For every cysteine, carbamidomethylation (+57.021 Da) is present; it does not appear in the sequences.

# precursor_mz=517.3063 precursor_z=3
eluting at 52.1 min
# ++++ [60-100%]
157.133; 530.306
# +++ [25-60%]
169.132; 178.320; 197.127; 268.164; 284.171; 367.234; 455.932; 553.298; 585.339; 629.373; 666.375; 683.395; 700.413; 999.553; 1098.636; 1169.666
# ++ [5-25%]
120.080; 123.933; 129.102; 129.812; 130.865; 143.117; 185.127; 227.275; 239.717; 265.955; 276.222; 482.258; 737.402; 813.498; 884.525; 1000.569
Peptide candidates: {"AIPVAVDALAVFVHK": "99%"}
Mods: none
Chemical formula: C74H120N18O18
Error: -3.7 ppm
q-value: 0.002
Precursor neutral mass: 1548.897 Da
Termini: one end was not made by the enzyme
Fragment ions: y2 at 284.171; y4 at 530.306; y5 at 629.373; y6 at 700.413; y7 at 813.498; y8 at 884.525; y9 at 999.553; y10 at 1098.636; y11 at 1169.666; y11^2 at 585.339; y13^2 at 683.395; y13^3 at 455.932; b2 at 185.127; b7 at 666.375; y1-H2O at 129.102; a2 at 157.133; int(PV-CO) at 169.132; int(PV) at 197.127; int(PVA) at 268.164; int(PVAV) at 367.234; int(PVAVD) at 482.258; int(PVAVDA) at 553.298; Imm-F at 120.080

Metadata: The protease used was trypsin. Acquisition: HCD on LTQ Orbitrap Elite.